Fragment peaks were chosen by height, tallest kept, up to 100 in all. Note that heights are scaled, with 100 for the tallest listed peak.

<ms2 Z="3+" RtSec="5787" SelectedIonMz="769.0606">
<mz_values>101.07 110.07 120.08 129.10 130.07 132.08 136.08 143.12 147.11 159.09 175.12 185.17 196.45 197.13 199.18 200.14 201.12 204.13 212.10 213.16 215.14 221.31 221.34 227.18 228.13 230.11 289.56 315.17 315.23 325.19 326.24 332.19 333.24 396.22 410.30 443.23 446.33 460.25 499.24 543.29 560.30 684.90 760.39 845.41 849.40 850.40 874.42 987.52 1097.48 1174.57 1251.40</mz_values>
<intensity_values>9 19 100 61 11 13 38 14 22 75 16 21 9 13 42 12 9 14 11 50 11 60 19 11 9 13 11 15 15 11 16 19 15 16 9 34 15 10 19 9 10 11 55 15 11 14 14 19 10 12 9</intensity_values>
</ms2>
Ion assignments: y1 +K = 147.11 | y2 +G = 204.13 | y3 +Q = 332.19 | y4 +Q = 460.25 | y7 +SNV = 760.39 | y9 +NL = 987.52 | b3 +GAT = 230.11 | y1-H2O = 129.10 | y3-NH3 = 315.17 | y4-NH3 = 443.23 | b3-H2O = 212.10 | b4-H2O = 325.19 | b5-H2O = 396.22 | b6-H2O = 543.29 | a2 = 101.07 | internal TL-H2O = 197.13 | internal LN-CO = 200.14 | internal LS = 201.12 | internal TL = 215.14 | internal LN = 228.13 | immonium F = 120.08 | immonium W = 159.09
Top candidate: GATLAFLNDEVWNLSNVQQGK picked at isotope +1, fairly confident
PTMs: none
Molecular formula: C102H158N28O33
Theoretical neutral mass: 2303.1546 Da
Bonds covered: 7 of 20
Neutral mass: 2304.160 Da (M+1 peak)

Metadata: Sample source (organism): Homo sapiens. The sample: material: liver tissue; method: LC-MS/MS, Q Exactive HF. The digesting enzyme was trypsin. Precursor fragmentation: HCD.